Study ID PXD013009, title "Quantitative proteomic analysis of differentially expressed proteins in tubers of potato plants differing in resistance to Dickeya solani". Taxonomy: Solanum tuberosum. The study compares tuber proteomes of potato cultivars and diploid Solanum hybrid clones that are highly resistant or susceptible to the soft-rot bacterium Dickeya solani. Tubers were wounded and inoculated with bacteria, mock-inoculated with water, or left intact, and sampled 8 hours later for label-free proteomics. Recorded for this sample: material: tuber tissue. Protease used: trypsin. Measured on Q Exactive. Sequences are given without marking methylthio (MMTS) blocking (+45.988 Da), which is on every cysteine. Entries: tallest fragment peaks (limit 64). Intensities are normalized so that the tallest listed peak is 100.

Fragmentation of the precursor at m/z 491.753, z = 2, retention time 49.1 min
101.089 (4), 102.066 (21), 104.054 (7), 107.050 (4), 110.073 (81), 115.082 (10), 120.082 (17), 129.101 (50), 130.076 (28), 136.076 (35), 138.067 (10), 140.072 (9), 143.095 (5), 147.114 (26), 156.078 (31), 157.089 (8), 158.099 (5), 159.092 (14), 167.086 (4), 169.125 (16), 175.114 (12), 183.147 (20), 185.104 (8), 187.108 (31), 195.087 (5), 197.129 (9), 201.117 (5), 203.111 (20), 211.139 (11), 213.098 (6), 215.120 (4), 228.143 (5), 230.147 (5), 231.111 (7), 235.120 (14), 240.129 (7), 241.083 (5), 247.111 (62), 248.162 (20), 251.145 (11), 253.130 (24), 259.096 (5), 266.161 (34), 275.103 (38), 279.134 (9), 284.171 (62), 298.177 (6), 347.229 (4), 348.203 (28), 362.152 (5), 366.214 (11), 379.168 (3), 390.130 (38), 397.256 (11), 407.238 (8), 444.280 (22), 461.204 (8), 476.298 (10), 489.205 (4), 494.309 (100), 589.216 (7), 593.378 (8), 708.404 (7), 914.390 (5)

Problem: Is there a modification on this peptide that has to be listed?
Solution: Yes, this peptide carries cyclisation to pyroglutamate on the N-terminus.

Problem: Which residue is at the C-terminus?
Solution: The residue is lysine (K).

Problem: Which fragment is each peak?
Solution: 147.114 (y1); 284.171 (y2); 397.256 (y3); 494.309 (y4); 593.378 (y5); 708.404 (y6); 275.103 (b2); 390.130 (b3); 129.101 (y1-H2O); 266.161 (y2-H2O); 476.298 (y4-H2O); 247.111 (a2); 197.129 (internal VP); 348.203 (internal PLH); 110.073 (H immonium); 136.076 (Y immonium)

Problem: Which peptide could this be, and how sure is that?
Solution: [Gln->pyro-Glu]-QYDVPLHK
Chance of being right: 99%

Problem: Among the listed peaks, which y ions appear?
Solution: y1, y2, y3, y4, y5 and y6.

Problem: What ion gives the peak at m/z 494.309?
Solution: The signal at m/z 494.309 corresponds to y4, namely the last 4 residues (PLHK), charge 1+.

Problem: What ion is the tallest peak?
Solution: The identity of the m/z 494.309 peak is y4: the last 4 residues (PLHK), charge 1+.